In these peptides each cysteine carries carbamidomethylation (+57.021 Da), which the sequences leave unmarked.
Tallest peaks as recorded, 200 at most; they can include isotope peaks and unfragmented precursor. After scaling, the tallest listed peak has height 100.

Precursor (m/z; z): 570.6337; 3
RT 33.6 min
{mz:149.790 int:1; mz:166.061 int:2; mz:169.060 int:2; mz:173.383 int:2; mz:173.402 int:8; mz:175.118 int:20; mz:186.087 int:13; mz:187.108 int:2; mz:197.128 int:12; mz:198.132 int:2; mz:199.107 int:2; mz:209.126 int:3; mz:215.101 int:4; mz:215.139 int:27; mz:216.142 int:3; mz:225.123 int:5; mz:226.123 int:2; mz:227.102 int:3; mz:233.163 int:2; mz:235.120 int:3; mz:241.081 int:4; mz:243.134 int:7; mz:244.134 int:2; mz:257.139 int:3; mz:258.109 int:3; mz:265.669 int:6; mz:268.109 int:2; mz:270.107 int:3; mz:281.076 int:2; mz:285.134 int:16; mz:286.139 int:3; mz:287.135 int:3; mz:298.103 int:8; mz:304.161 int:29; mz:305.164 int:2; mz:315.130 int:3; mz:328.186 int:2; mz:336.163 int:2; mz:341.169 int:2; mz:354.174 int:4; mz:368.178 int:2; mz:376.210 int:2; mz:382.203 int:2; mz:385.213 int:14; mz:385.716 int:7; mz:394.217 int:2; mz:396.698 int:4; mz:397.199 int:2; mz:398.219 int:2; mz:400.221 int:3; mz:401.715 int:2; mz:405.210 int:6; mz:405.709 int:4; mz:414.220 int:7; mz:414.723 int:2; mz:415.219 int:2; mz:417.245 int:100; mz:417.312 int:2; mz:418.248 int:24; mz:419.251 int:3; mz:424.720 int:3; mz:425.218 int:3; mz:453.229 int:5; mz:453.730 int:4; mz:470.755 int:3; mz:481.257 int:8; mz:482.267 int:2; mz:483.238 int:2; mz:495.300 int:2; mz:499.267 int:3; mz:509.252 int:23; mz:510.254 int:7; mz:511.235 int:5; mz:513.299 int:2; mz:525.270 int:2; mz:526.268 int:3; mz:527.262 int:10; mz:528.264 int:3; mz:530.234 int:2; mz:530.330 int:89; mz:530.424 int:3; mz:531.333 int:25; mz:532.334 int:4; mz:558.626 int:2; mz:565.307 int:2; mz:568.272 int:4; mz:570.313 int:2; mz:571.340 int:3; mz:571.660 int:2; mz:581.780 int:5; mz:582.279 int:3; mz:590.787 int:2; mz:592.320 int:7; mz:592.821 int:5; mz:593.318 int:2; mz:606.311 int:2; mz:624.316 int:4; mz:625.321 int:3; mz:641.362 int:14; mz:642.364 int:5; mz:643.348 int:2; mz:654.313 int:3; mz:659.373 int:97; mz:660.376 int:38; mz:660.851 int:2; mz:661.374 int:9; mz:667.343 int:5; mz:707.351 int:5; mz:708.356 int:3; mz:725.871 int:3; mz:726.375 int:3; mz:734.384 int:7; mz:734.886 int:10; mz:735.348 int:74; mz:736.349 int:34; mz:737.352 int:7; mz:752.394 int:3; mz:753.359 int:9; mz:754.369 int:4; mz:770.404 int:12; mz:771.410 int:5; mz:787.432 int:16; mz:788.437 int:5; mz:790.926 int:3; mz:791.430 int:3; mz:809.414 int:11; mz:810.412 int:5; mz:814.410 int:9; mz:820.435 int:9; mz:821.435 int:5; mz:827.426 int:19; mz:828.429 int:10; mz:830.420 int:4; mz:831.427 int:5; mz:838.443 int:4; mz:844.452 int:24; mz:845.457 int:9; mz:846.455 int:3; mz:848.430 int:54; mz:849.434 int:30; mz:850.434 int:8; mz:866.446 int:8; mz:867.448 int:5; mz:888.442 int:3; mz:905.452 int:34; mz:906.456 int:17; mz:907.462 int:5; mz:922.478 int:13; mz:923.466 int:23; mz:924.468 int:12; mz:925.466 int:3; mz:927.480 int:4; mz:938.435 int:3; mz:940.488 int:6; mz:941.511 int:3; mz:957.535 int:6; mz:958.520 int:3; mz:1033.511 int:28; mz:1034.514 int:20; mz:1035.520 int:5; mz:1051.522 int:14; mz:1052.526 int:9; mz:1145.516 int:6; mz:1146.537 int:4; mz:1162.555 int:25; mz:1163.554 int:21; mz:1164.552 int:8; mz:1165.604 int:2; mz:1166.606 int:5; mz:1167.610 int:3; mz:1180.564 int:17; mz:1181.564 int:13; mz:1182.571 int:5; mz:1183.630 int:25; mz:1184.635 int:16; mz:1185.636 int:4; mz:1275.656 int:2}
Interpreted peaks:
- 175.118: y1
- 186.087: internal GQ
- 199.107: internal PE-28
- 209.126: y3^2+
- 215.139: a2
- 216.142: a2 isotope
- 225.123: b2-18
- 227.102: internal PE
- 235.120: internal HP
- 243.134: b2
- 257.139: internal FH-28
- 258.109: internal QE
- 265.669: y4^2+
- 285.134: internal FH
- 286.139: internal FH isotope
- 287.135: y2-17
- 304.161: y2
- 305.164: y2 isotope
- 315.130: internal GQE
- 368.178: b6-18^2+
- 385.213: y6-18^2+
- 385.716: y6-18^2+ isotope
- 394.217: y6^2+
- 398.219: internal IFH
- 400.221: y3-17
- 414.220: y7-17^2+
- 414.723: y7-17^2+ isotope
- 417.245: y3
- 418.248: y3 isotope
- 419.251: y3 2nd isotope
- 424.720: b7-18^2+
- 425.218: b7-18^2+ isotope
- 453.229: b8-18^2+
- 453.730: b8-18^2+ isotope
- 470.755: y8-17^2+
- 499.267: a4
- 509.252: b4-18
- 510.254: b4-18 isotope
- 513.299: y4-17
- 525.270: internal PELGQ
- 526.268: b9^2+
- 527.262: b4
- 528.264: b4 isotope
- 530.330: y4
- 531.333: y4 isotope
- 532.334: y4 2nd isotope
- 581.780: b10-18^2+
- 582.279: b10-18^2+ isotope
- 590.787: b10^2+
- 592.320: y10^2+
- 592.821: y10^2+ isotope
- 593.318: y10^2+ 2nd isotope
- 606.311: b5-18
- 624.316: b5
- 625.321: b5 isotope
- 641.362: y5-18
- 642.364: y5-18 isotope
- 654.313: internal PELGQE
- 659.373: y5
- 660.376: y5 isotope
- 660.851: y11^2+
- 661.374: y5 2nd isotope
- 725.871: y12-17^2+
- 726.375: y12-17^2+ isotope
- 734.384: y12^2+
- 734.886: y12^2+ isotope
- 735.348: b6-18
- 736.349: b6-18 isotope
- 737.352: b6-18 2nd isotope
- 753.359: b6
- 754.369: b6 isotope
- 770.404: y6-17
- 771.410: y6-17 isotope
- 787.432: y6
- 788.437: y6 isotope
- 790.926: y13^2+
- 791.430: y13^2+ isotope
- 827.426: y7-17
- 828.429: y7-17 isotope
- 838.443: a7
- 844.452: y7
- 845.457: y7 isotope
- 846.455: y7 2nd isotope
- 848.430: b7-18
- 849.434: b7-18 isotope
- 850.434: b7-18 2nd isotope
- 866.446: b7
- 867.448: b7 isotope
- 905.452: b8-18
- 906.456: b8-18 isotope
- 907.462: b8-18 2nd isotope
- 923.466: b8
- 924.468: b8 isotope
- 925.466: b8 2nd isotope
- 957.535: y8
- 1033.511: b9-18
- 1034.514: b9-18 isotope
- 1035.520: b9-18 2nd isotope
- 1051.522: b9
- 1052.526: b9 isotope
- 1162.555: b10-18
- 1163.554: b10-18 isotope
- 1164.552: b10-18 2nd isotope
- 1166.606: y10-17
- 1167.610: y10-17 isotope
- 1180.564: b10
- 1181.564: b10 isotope
- 1182.571: b10 2nd isotope
- 1183.630: y10
- 1184.635: y10 isotope
- 1185.636: y10 2nd isotope
Assignment: EIFHPELGQEILER [high, 99%]
Chemical formula: C77H120N20O24
Calculated mass: 1708.8784 Da
Mass error: +0.5 ppm
Share of listed intensity explained: 85%
Cleavages seen: 13 of 13
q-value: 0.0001
From protein: Translation initiation factor IF-3 (infC, A0A0D8FSS1)
Location: 109-122
Organism: Ferrimicrobium acidiphilum
Precursor neutral mass: 1708.879 Da

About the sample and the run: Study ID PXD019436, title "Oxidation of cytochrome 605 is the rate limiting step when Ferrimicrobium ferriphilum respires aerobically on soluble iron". Sample: Ferrimicrobium acidiphilum DSM 19497. The sample: run type: fraction series; strain: DSM 19497; material: cells; fraction: basic reverse phase fraction 08. enzyme=trypsin. Acquisition: HCD on Orbitrap Fusion.